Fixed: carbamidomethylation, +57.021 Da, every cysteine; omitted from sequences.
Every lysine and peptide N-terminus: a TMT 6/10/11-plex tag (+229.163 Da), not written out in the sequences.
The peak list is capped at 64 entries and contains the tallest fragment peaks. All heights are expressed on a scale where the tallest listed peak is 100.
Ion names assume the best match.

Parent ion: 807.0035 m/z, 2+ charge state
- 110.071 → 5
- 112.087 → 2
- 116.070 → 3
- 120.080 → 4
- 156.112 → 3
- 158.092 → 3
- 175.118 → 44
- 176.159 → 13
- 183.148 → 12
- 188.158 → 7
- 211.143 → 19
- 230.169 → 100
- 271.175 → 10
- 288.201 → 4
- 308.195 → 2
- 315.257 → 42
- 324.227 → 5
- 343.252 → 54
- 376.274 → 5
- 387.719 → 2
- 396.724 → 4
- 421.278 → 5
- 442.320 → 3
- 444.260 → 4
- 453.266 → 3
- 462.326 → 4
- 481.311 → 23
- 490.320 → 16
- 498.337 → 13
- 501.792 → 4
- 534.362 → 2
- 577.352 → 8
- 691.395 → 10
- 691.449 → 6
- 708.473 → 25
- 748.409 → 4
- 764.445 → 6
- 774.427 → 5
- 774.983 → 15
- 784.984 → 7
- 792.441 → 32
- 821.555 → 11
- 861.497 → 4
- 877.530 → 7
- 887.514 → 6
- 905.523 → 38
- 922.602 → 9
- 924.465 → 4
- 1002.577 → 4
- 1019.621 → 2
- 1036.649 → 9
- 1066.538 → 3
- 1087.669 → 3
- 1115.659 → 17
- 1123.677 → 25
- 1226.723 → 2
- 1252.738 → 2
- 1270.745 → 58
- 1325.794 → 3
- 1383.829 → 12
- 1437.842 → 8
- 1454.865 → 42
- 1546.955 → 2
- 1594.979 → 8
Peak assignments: 230.169 = cleaved tag; 1270.745 = y11; 343.252 = b1; 175.118 = y1; 315.257 = a1; 905.523 = b6; 792.441 = b5; 708.473 = y6; 1123.677 = y10; 481.311 = y4-NH3; 211.143 = internal LP; 1115.659 = b8; 490.320 = b2; 498.337 = y4; 183.148 = internal LP-CO; 821.555 = y7; 691.395 = b4; 271.175 = y2-NH3; 1036.649 = y9; 922.602 = y8; 577.352 = b3; 877.530 = a6; 887.514 = b6-H2O; 764.445 = a5; 691.449 = y6-NH3; 774.427 = b5-H2O; 324.227 = internal LPL; 421.278 = internal LPLP; 1002.577 = b7; 462.326 = a2; 120.080 = immonium F; 288.201 = y2; 158.092 = y1-NH3; 1087.669 = a8; 1325.794 = b10; 1019.621 = y9-NH3; 1252.738 = y11-H2O; 534.362 = internal PLPLI; 308.195 = internal PLP; 112.087 = immonium R-NH3
Possible peptides: {"IFSNTLPLPLIR": "very high"}
Modifications: only the fixed ones
Mass error: +0.6 ppm
Matched intensity: 80%
Cleavages seen: 10 of 11
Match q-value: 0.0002
Protein's organism: Nematostella vectensis
Observed mass: 1611.992 Da
Order not fixed by the main ion series: P9-L10

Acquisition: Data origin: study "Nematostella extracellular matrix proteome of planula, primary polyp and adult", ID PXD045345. The sample was prepared from Nematostella vectensis. Sample details: material: decellularized mesoglea (extracellular matrix). The digest was prepared with trypsin. Acquired on Q Exactive.